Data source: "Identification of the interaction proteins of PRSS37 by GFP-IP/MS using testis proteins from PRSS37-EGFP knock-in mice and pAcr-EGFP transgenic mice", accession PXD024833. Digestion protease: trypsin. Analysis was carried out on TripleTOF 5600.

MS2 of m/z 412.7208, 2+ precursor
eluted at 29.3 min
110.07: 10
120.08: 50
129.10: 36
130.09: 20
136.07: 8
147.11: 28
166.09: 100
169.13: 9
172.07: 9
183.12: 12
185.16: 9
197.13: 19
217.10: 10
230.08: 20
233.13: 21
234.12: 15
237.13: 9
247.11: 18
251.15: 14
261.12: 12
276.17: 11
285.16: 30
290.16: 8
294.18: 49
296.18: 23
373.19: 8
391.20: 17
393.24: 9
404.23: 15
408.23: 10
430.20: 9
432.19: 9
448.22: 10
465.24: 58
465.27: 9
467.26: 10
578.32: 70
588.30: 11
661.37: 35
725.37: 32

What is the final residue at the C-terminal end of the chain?
Lysine, symbol K.

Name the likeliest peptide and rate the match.
1) VM[+15.9949]LGNFK - 0.99

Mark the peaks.
120.08 immonium F
129.10 y1-18
130.09 y1-17
147.11 y1
172.07 int GN
233.13 int M[+15.9949]L-28
247.11 b2
261.12 int M[+15.9949]L
276.17 y2-18
285.16 int LGN
294.18 y2
391.20 y3-17
408.23 y3
432.19 int M[+15.9949]LGN
448.22 y4-17
465.24 y4
467.26 b5-64
578.32 y5
661.37 y6-64
725.37 y6

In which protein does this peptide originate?
Probable inactive serine protease 37 (Prss37, Q9DAA4), residues 63 to 69.

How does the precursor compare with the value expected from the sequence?
The calculated value is m/z 412.7204, and the resulting error is +1.0 ppm.